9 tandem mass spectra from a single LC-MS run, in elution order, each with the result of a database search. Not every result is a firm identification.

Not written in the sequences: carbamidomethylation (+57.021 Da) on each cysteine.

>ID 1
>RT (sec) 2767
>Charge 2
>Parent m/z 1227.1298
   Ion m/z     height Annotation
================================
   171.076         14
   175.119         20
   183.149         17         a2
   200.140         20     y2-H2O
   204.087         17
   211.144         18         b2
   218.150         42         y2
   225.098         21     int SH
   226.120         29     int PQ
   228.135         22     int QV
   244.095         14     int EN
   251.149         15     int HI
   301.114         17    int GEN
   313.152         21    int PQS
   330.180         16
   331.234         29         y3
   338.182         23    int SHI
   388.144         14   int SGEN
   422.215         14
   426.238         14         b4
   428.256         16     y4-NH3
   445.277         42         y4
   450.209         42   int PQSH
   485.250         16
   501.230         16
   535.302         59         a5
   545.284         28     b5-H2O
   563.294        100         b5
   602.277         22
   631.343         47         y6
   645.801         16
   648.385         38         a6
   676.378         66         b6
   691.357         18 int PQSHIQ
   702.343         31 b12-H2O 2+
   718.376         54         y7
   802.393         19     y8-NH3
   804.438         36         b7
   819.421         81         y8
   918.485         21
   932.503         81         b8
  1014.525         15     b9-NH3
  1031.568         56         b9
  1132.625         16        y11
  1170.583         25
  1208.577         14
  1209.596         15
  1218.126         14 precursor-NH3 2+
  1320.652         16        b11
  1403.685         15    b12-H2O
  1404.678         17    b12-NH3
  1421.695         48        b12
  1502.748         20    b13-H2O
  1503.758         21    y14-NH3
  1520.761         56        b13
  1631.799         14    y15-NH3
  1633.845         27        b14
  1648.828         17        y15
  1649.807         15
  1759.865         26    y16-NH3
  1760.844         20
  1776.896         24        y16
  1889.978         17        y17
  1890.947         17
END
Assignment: IPQSHIQQVCETVLTSGENLAK selected as M+1
ID confidence: very high
Monoisotopic mass: 2451.2428 Da | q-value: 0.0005

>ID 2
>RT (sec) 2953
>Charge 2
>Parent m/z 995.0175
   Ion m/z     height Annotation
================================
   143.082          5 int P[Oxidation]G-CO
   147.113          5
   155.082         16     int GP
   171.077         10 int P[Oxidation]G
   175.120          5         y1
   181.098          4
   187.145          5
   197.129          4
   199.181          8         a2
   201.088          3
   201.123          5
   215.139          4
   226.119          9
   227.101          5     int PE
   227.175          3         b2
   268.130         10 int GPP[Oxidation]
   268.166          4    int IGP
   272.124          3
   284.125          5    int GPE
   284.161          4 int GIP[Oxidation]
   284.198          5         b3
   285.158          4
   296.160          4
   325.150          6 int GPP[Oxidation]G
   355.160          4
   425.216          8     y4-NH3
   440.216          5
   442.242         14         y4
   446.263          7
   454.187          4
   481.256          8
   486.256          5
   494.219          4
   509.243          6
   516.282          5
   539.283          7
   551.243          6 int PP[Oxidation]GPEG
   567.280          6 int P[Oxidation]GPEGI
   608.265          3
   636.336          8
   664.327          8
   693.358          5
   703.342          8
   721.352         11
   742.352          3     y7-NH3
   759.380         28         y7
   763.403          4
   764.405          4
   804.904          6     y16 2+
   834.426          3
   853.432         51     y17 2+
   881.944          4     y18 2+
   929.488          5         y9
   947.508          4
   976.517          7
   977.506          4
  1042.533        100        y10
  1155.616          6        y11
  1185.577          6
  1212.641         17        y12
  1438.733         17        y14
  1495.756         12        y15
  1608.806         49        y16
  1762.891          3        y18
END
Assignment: LIGPP[Oxidation]GPEGIP[Oxidation]GLP[Oxidation]GFP[Oxidation]GPR
ID confidence: moderate

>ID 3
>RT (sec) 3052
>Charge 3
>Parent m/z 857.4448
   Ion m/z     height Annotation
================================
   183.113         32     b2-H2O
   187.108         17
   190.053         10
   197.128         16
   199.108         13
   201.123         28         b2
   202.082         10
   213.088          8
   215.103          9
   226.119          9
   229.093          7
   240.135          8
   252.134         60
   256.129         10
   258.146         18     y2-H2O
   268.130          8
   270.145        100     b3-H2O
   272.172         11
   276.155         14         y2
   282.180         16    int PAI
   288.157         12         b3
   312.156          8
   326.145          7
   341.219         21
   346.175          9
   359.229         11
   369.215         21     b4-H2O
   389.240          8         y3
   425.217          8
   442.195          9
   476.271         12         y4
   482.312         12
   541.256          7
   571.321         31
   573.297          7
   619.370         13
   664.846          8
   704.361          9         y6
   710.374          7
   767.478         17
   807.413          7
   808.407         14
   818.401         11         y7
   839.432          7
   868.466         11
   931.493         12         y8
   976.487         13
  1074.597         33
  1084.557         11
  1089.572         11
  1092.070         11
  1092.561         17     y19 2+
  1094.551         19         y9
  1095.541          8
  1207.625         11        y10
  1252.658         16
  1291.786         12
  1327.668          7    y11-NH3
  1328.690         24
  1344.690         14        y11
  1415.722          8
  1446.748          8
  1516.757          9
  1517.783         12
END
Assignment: ISSVPAISNN[Deamidated]LEHLYLNNNSIEK
ID confidence: very low
Other possibilities: ISSVPAISN[Deamidated]NLEHLYLNNNSIEK, very low; ISSVPAISNNLEHLYLNNNSIEK selected as M+1, very low
The extra dalton could be deamidation or an isotope peak.

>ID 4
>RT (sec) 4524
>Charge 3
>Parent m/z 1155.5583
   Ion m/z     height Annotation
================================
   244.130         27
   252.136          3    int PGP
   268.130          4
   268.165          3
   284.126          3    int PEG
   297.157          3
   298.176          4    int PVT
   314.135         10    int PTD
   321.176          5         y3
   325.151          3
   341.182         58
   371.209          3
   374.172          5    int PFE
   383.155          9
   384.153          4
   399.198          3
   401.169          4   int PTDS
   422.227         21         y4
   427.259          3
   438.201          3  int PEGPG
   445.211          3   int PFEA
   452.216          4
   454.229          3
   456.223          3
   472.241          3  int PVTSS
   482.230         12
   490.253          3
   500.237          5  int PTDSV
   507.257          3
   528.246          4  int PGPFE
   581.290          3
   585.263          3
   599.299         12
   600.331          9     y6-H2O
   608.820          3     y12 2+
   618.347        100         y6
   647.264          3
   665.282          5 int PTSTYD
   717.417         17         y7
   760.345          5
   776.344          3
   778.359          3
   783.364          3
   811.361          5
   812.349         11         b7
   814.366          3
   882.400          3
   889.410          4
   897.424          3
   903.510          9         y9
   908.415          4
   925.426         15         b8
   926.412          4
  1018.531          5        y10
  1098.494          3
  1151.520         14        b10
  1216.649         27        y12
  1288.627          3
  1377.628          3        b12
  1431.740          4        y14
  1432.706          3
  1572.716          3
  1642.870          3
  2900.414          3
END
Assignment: FPTSTYDLPEPEGPGPFEASQPTDSVVPVTSSK selected as M+1
ID confidence: high
Monoisotopic mass: 3462.6355 Da | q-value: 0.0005

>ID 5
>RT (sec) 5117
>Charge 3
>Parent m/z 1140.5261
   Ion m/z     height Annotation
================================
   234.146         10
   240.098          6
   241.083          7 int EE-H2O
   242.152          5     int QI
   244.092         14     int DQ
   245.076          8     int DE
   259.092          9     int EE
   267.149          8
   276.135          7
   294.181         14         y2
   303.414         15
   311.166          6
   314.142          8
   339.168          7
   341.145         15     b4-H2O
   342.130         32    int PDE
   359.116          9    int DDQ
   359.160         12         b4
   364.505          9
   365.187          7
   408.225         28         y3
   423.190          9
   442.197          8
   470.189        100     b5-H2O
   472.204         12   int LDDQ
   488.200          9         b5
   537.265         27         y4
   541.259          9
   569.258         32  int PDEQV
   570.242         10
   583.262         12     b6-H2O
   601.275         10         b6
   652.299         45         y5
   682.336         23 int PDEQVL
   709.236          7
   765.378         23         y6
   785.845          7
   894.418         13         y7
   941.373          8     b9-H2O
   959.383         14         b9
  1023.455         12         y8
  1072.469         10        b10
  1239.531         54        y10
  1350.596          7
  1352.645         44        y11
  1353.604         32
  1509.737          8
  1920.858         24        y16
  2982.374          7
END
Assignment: AGTEELDDQIQANLPDEQVLSEEEIDENFK selected as M+1
ID confidence: moderate
Other possibilities: AGTEELDDQIQAN[Deamidated]LPDEQVLSEEEIDENFK, very low; AGTEELDDQIQ[Deamidated]ANLPDEQVLSEEEIDENFK, very low
The extra dalton could be deamidation or an isotope peak.

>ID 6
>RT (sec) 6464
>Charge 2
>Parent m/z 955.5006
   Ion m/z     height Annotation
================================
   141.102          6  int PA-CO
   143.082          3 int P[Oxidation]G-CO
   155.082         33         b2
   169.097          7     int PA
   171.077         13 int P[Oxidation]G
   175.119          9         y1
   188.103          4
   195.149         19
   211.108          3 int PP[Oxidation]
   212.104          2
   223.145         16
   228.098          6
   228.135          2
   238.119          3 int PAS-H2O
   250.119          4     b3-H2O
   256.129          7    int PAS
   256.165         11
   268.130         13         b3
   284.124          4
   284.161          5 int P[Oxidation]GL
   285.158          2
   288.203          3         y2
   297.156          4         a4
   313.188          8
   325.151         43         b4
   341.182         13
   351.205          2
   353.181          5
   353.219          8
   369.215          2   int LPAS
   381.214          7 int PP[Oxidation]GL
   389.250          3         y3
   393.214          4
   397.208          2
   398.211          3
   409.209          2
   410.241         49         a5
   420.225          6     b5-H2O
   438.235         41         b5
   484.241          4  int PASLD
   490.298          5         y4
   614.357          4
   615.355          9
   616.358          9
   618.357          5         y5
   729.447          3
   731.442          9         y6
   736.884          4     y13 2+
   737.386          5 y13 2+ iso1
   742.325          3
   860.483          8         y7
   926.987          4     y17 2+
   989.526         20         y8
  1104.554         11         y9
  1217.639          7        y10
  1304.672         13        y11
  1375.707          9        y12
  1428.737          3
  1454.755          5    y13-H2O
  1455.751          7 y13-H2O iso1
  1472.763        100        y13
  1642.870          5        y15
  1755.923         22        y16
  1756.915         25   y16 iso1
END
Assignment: GPP[Oxidation]GLPASLDEELQTTLR
ID confidence: high
Monoisotopic mass: 1908.9793 Da

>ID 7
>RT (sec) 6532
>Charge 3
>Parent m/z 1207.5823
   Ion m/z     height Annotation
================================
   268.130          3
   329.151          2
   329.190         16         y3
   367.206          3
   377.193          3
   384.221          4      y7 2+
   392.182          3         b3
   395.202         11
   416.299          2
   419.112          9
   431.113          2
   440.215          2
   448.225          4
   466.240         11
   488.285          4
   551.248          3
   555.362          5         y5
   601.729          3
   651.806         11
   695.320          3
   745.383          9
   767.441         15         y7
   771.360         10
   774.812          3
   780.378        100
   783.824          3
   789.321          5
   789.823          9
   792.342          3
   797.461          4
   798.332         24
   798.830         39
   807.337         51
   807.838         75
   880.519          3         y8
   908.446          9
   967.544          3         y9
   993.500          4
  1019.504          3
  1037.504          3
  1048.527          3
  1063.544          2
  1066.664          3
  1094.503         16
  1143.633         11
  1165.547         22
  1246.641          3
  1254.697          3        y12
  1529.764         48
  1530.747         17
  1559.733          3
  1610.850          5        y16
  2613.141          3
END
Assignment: VEYELSEEGDEPQYLDLPSTATSVSIPDLLPGR selected as M+1
ID confidence: moderate
Other possibilities: VEYELSEEGDEPQ[Deamidated]YLDLPSTATSVSIPDLLPGR, very low
The extra dalton could be deamidation or an isotope peak.

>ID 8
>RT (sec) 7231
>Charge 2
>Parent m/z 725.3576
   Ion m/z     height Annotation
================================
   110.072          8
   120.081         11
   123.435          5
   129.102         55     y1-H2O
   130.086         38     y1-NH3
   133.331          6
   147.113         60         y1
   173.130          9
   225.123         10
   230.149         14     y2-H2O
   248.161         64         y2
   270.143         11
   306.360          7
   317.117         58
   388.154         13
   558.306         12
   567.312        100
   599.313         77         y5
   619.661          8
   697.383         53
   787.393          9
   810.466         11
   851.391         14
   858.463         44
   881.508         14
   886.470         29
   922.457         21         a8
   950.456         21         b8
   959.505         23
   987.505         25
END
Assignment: RSSM[Oxidation]SRQTYSTK selected as M+2
ID confidence: high
Monoisotopic mass: 1446.6885 Da | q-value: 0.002

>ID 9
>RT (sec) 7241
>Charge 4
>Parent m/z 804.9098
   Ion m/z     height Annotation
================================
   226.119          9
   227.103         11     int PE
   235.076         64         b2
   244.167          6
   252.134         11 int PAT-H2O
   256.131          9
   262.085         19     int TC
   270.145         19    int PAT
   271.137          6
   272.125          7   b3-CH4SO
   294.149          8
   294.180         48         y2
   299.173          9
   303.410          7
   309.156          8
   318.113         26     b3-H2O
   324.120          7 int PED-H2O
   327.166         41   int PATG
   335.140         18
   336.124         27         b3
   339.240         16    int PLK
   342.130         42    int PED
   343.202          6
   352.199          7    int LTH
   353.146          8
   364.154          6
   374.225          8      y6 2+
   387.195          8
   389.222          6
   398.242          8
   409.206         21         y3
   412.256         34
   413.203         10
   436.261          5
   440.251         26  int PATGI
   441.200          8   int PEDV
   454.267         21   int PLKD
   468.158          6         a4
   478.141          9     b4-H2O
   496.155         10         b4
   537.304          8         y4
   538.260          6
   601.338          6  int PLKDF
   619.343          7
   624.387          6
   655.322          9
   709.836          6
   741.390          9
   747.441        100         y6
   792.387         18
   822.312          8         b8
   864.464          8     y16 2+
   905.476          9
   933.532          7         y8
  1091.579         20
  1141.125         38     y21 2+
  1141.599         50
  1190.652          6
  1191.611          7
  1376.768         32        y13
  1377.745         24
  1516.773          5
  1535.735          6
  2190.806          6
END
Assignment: SM[Oxidation]TCPATGIPEDVLTHIGEVASSVPLKDFK selected as M+1
ID confidence: high
Monoisotopic mass: 3214.5890 Da | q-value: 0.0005

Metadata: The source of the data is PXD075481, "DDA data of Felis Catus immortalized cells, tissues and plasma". Taxon: Felis catus. Recorded for this sample: material: brain tissue; health: healthy. The enzyme used for digestion was trypsin. MS instrument: Q Exactive HF | fragmentation: HCD.